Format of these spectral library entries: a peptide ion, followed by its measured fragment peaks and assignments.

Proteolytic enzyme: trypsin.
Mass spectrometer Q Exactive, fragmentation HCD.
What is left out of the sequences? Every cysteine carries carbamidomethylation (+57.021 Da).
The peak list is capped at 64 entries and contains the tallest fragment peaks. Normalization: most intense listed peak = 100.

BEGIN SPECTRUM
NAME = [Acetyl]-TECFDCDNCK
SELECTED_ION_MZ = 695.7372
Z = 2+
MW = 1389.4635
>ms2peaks
102.055,54.91 "imm. E"
110.072,14.27
112.051,4.09
120.081,38.70 "imm. F"
126.055,29.99
129.066,23.87
129.102,37.70 "y1-H2O"
130.050,12.97
130.087,13.38 "y1-NH3"
133.043,39.59 "imm. C(cam)"
136.062,5.25
136.076,5.56
144.066,14.83 "b1"
147.077,22.41
147.113,23.68 "y1"
152.057,4.87
156.077,9.88
166.054,5.27
175.119,25.07
199.071,10.33
201.087,9.49
213.088,4.33
216.866,4.93
218.151,11.27
227.103,4.96
244.074,10.77
253.086,4.94
255.098,41.02 "b2-H2O"
270.145,4.42
272.070,19.46
273.108,4.13 "b2"
280.112,14.08
290.081,11.94
290.136,28.10
297.092,4.00
298.143,3.97
301.504,5.71
307.144,27.48 "y2"
308.108,6.41
342.131,31.61
404.159,10.83 "y3-NH3"
421.188,25.77 "y3"
423.134,16.57 "int CFD"
461.167,11.00
496.216,4.49
536.212,23.34 "y4"
550.688,4.05 "y8-H2O^2+"
560.191,4.22
646.322,54.02
678.312,99.62
679.216,10.38 "y5-NH3"
679.350,14.99
774.269,10.88
794.243,3.88 "y6-NH3"
811.271,100.00 "y6"
874.412,5.88
924.411,5.76
941.321,5.09 "y7-NH3"
958.338,80.37 "y7"
1052.458,3.87
1092.509,4.04
1118.371,28.88 "y8"
1163.539,11.00
1247.418,4.52 "y9"
END SPECTRUM
Confidence in the match: firm, 99%

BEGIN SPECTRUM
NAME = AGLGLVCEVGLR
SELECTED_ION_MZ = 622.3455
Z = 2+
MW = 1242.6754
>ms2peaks
101.071,6.82 "a2"
110.072,16.56
120.081,11.12
136.076,30.00
143.118,11.71
171.113,11.52
175.119,20.76 "y1"
193.098,17.93
197.129,11.11
201.124,6.72
221.093,14.51
228.135,7.39 "int GLG"
235.120,16.60
237.124,61.67
239.176,5.53
242.150,9.30 "b3"
265.119,12.24
271.176,10.27 "y2-NH3"
284.197,7.56 "int LGL"
285.134,5.53
296.198,4.81
299.172,26.46 "b4"
310.214,8.89
313.225,5.40
345.226,15.00 "y3"
353.221,5.89
367.235,5.88
370.689,4.75
379.694,38.55
382.190,5.91
384.262,29.42 "a5"
399.163,14.17
400.164,15.92
402.247,14.93
403.197,13.78
412.257,9.86 "b5"
421.209,4.62
444.293,13.92 "y4"
447.272,4.68
483.328,6.05
497.215,11.58
513.247,6.32
517.276,4.77
573.337,14.62 "y5"
604.308,11.97
613.340,5.39 "precursor-H2O^2+"
644.280,7.23
661.326,42.38
679.327,14.94
697.330,7.12
708.372,17.25
709.371,23.71
733.367,100.00 "y6"
758.381,57.28
832.436,99.51 "y7"
845.408,10.85
908.403,5.58
909.472,4.70
945.520,25.78 "y8"
958.502,5.95
1002.542,70.80 "y9"
1021.478,4.80
1073.529,8.43
1220.586,10.28
END SPECTRUM
Confidence in the match: firm, 99%

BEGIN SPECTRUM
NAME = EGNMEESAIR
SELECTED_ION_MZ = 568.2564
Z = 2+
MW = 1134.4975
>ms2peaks
101.071,42.87
102.056,12.28 "a1"
104.053,7.59 "imm. M"
132.102,11.24
141.066,2.22
169.061,18.02 "b2-H2O"
170.093,6.27
172.072,6.83 "int GN"
175.119,33.94 "y1"
184.108,2.42
187.072,11.50 "b2"
209.092,6.73
212.104,10.09
215.141,3.91
218.096,7.41 "int NM-CO"
226.119,13.48
229.155,24.55
238.083,5.59
246.091,2.40 "int NM"
261.091,5.22 "int ME"
264.100,4.54
271.177,3.69 "y2-NH3"
281.125,3.73
283.104,78.32 "b3-H2O"
288.204,10.80 "y2"
301.115,29.27 "b3"
301.512,2.71
305.125,5.71
306.108,8.60
321.120,14.21
322.153,9.74
323.136,26.25
324.146,4.10
338.146,29.39
339.130,7.02
339.202,20.59
340.161,76.51
356.158,4.43
357.215,4.24
359.241,17.54 "y3"
397.119,21.12
414.145,12.47 "b4-H2O"
418.203,2.22 "y7^2+"
432.155,2.27 "b4"
446.273,55.13 "y4"
454.267,8.07
474.238,2.08
498.165,4.34
526.158,7.28
534.262,4.61
543.191,5.60 "b5-H2O"
557.306,11.83 "y5-H2O"
575.316,92.97 "y5"
668.339,5.44
686.349,23.45 "y6-H2O"
704.358,100.00 "y6"
714.346,4.08
810.419,8.06
811.425,8.53
835.398,35.47 "y7"
845.381,3.78
949.441,9.55 "y8"
1006.451,7.15
1017.438,4.96
END SPECTRUM
Confidence in the match: firm, 99%

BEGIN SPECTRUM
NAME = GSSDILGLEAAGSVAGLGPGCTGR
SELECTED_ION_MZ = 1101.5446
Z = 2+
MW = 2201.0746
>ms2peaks
101.071,10.24
120.081,15.23
213.160,10.00
227.176,11.30 "int IL"
232.140,9.81 "y2"
257.124,11.06
294.181,9.35
301.502,12.69
309.130,10.26
329.111,9.96 "b4-H2O"
347.120,28.31 "b4"
365.218,9.49
415.187,9.57
432.209,16.48 "a5"
442.192,23.74 "b5-H2O"
460.204,38.24 "b5"
472.199,9.59
528.265,15.04
533.310,44.02
545.294,11.42 "a6"
555.282,9.85 "b6-H2O"
573.287,14.99 "b6"
612.304,13.63 "b7-H2O"
630.311,19.22 "b7"
647.293,44.22 "y6"
648.313,11.01
704.316,98.24 "y7"
715.391,9.71
725.384,15.03 "b8-H2O"
743.393,18.37 "b8"
759.351,10.81
787.323,13.71
811.912,13.53
817.400,14.44 "y8"
830.394,9.62
861.886,11.55
862.387,14.01
872.443,11.04 "b9"
874.421,68.62 "y9"
877.482,14.27
902.494,14.90
943.469,15.72 "b10"
945.460,62.82 "y10"
950.375,16.79
1014.512,11.38 "b11"
1044.520,21.36 "y11"
1049.459,27.55
1113.516,9.86
1131.558,25.04 "y12"
1170.593,14.13
1171.605,31.50
1172.615,35.40
1188.582,100.00 "y13"
1196.526,12.10
1217.702,10.29
1259.615,68.15 "y14"
1330.656,71.96 "y15"
1459.704,74.19 "y16"
1572.794,18.91 "y17"
1573.777,13.01
1629.804,70.44 "y18"
1722.770,21.85
1742.887,23.84 "y19"
1744.878,11.80
END SPECTRUM
Confidence in the match: firm, 99%

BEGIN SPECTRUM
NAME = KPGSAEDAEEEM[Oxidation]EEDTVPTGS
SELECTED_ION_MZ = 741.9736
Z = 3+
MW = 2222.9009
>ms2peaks
102.055,11.55 "imm. E"
106.050,6.24 "y1"
129.103,20.74
133.043,12.15
136.076,15.76
145.061,6.95 "y2-H2O"
147.113,3.92
159.077,8.11
163.072,11.42 "y2"
171.113,13.66
175.119,10.66
185.589,7.73
185.610,9.98 "b4^2+"
187.108,10.02
199.108,30.14
217.082,6.42
223.107,3.67
238.119,9.64 "int PTG-H2O"
241.082,9.99
244.166,6.44
245.077,3.85
249.160,19.30
251.102,6.49
256.128,7.43 "int PTG"
259.092,7.28
264.120,10.30 "y3"
264.152,9.99
277.087,7.19
319.108,10.51
328.116,10.43
341.185,3.83
343.162,21.55 "b7^2+"
361.172,80.48 "y4"
368.231,6.40
370.125,6.99
385.257,100.00
401.168,6.77
406.130,6.29 "int EEM[Oxidation]"
443.207,3.87 "b9^2+"
497.202,3.65
500.286,22.61
527.295,43.30
556.301,6.39
655.357,13.38
685.320,6.72 "b7"
688.806,8.51
724.395,5.52
725.386,3.52
756.354,7.55 "b8"
770.380,8.95
827.387,15.63
857.413,9.16
874.347,3.85
876.395,21.25
882.847,8.03 "b16^2+"
885.399,14.59 "b9"
967.463,15.31
1014.431,12.86 "b10"
1059.492,3.88
1066.529,6.59
1143.480,13.38 "b11"
1153.547,3.88
1291.492,3.75
1419.556,3.61 "b13"
END SPECTRUM
Confidence in the match: firm, 99%